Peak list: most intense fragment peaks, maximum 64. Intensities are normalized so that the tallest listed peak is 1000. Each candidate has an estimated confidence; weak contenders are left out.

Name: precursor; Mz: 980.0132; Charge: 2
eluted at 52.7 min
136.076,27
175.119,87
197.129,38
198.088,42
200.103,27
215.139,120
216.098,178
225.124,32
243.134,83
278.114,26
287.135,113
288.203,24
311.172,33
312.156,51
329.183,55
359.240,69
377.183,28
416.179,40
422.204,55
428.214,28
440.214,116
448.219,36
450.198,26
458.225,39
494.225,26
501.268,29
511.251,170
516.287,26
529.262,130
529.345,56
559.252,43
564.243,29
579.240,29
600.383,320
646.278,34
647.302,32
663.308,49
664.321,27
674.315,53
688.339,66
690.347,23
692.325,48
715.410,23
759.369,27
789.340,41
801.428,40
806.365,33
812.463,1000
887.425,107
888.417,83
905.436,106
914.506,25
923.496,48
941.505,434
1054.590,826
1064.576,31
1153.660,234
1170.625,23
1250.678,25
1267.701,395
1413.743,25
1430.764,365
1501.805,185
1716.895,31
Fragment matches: immonium Y 136.076 | y1 175.119 | internal-SQ-H2O 198.088 | internal-QA 200.103 | a2 215.139 | internal-SQ 216.098 | b2-H2O 225.124 | b2 243.134 | internal-YN 278.114 | internal-SQA 287.135 | y2 288.203 | internal-ISQ-H2O 311.172 | b3-H2O 312.156 | internal-ISQ 329.183 | y3 359.240 | internal-YNV 377.183 | b4-H2O 440.214 | internal-AYNV 448.219 | internal-SQAY 450.198 | b4 458.225 | a5 501.268 | b5-H2O 511.251 | b5 529.262 | y5 529.345 | y6 600.383 | b6-H2O 674.315 | b6 692.325 | y7 715.410 | b7-NH3 789.340 | b7 806.365 | y8 812.463 | b8-H2O 887.425 | b8-NH3 888.417 | b8 905.436 | y9-H2O 923.496 | y9 941.505 | y10 1054.590 | y11 1153.660 | y12-NH3 1250.678 | y12 1267.701 | y13-NH3 1413.743 | y13 1430.764 | y14 1501.805 | y16 1716.895
Proposed peptides:
* EISQAYNVLEPDAGIALR (prob. 0.99)
Modified residues: none
Monoisotopic mass: 1958.0109 Da
Share of listed intensity explained: 90%
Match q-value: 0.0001

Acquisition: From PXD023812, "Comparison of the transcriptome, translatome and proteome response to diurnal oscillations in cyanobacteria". Species sampled: Synechocystis sp. PCC 6803 substr. GT-I. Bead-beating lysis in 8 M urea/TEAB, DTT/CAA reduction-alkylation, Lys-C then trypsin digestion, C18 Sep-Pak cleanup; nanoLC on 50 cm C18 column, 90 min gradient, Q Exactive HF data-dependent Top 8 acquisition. The sample: strain: PCC 6803 substrain GT-I; material: cells; medium: BG-11; setting: turbidostat photobioreactor, artificial day-night light regime, 7% CO2. Digested with trypsin. MS instrument: Q Exactive HF | fragmentation: HCD.